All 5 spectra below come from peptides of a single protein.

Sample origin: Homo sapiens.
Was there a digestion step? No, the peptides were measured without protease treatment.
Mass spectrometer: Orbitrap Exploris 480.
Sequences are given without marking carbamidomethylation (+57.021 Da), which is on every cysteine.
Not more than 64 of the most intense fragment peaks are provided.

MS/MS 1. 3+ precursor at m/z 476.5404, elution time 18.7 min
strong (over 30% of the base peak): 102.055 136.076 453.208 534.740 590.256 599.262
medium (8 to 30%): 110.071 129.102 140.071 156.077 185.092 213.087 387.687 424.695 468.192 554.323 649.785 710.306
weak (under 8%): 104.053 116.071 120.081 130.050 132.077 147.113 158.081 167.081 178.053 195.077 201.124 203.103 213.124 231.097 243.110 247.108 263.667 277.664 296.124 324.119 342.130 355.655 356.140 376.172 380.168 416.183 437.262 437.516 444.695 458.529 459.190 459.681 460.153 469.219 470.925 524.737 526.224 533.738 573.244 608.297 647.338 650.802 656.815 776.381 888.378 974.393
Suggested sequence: ETEYGPCRREM (prob. 99%)
Assigned peaks: a1+ 102.055 | immonium M 104.053 | immonium Y 136.076 | a2+ 203.103 | b2-H2O+ 213.087 | b2+ 231.097 | b3-H2O+ 342.130 | y5++ 376.172 | y6-NH3++ 416.183 | y6++ 424.695 | y7-NH3++ 444.695 | y7++ 453.208 | y8-NH3++ 526.224 | y8++ 534.740 | y9-H2O++ 590.256 | y9++ 599.262 | y10++ 649.785 | y7-NH3+ 888.378

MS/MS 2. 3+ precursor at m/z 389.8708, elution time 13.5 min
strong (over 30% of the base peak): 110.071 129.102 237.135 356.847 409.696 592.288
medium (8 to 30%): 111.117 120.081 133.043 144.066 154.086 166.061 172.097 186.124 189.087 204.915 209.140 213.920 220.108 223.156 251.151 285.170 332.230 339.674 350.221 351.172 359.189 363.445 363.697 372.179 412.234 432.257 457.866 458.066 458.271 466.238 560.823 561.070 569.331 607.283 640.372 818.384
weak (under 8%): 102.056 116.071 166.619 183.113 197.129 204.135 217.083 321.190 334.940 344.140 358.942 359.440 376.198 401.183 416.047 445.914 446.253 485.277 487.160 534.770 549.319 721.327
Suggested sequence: VHIPNCDKKG (prob. 99%)
Assigned peaks: immonium H 110.071 | immonium C(cam) 133.043 | y3++ 166.619 | y2-H2O+ 186.124 | y2+ 204.135 | a2+ 209.140 | b2+ 237.135 | y3+ 332.230 | b3+ 350.221 | y9+++ 356.847 | y7-NH3++ 401.183 | y7++ 409.696 | y8++ 466.238 | internal PNCD 487.160 | y9++ 534.770 | y5+ 607.283 | y6+ 721.327 | y7+ 818.384

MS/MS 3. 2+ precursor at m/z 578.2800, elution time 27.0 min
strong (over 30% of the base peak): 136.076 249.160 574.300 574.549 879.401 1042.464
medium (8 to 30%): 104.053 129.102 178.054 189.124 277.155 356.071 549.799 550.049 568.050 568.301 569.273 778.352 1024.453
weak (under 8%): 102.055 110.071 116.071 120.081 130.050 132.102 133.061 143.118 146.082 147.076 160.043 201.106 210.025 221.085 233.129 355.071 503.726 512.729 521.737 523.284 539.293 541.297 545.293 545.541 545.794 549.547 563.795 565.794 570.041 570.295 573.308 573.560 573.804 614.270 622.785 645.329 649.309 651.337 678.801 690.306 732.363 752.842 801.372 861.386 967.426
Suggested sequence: IYTERCGSGL (prob. 99%)
Assigned peaks: immonium E 102.055 | y1+ 132.102 | immonium Y 136.076 | y2+ 189.124 | a2+ 249.160 | b2+ 277.155 | b9-H2O++ 503.726 | b9++ 512.729 | y9++ 521.737 | precursor-H2O++ 569.273 | b5-H2O+ 645.329 | y6+ 649.309 | y7+ 778.352 | y8-H2O+ 861.386 | y8+ 879.401 | b8+ 967.426 | b9+ 1024.453 | y9+ 1042.464

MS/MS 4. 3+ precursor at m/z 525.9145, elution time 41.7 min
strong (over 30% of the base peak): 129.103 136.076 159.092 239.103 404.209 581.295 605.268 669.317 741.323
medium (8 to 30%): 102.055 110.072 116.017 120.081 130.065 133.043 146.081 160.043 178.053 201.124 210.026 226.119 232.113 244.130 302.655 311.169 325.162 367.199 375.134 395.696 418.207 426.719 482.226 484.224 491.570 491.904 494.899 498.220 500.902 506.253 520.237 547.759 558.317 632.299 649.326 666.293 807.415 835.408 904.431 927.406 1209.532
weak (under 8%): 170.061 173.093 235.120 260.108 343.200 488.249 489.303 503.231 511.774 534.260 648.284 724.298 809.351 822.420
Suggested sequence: KRGFCWCVDKYG (prob. 99%)
Assigned peaks: immonium F 120.081 | immonium C(cam) 133.043 | immonium Y 136.076 | immonium W 159.092 | internal CV-CO 232.113 | y2+ 239.103 | internal DK 244.130 | internal CV 260.108 | internal VDK 343.200 | y3+ 367.199 | internal CVD 375.134 | b6++ 418.207 | y4+ 482.226 | b7++ 498.220 | internal CVDK 503.231 | precursor-NH3+++ 520.237 | b8++ 547.759 | y5+ 581.295 | b9++ 605.268 | b5-NH3+ 632.299 | b5+ 649.326 | b10++ 669.317 | y6-NH3+ 724.298 | y6+ 741.323 | a6+ 807.415 | b6+ 835.408 | y7+ 927.406 | b9+ 1209.532

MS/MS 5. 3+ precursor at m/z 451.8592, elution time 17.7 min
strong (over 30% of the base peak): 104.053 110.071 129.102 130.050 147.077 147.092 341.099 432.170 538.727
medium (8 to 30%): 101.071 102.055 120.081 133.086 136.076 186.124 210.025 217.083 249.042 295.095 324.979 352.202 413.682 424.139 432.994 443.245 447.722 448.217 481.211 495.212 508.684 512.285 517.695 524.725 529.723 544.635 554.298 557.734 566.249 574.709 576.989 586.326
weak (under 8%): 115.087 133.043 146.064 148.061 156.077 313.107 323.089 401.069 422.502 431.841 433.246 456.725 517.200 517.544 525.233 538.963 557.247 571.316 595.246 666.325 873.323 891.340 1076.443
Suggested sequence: GKEDVHCYSMQ (prob. 99%)
Assigned peaks: immonium Q 101.071 | immonium E 102.055 | immonium M 104.053 | immonium H 110.071 | y1-NH3+ 130.050 | immonium C(cam) 133.043 | immonium Y 136.076 | y1+ 147.077 | b2+ 186.124 | b7++ 413.682 | b8++ 495.212 | b9-H2O++ 529.723 | b9++ 538.727 | b10-H2O++ 595.246 | b6+ 666.325 | b9+ 1076.443

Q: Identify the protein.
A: Insulin-like growth factor-binding protein 3 (IGFBP3, P17936).

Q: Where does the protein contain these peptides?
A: IYTERCGSGL (83-92), ETEYGPCRREM (207-217), VHIPNCDKKG (235-244), KRGFCWCVDKYG (258-269), GKEDVHCYSMQ (279-289).

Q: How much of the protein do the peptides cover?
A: That is 54 of 291 residues, so 19%.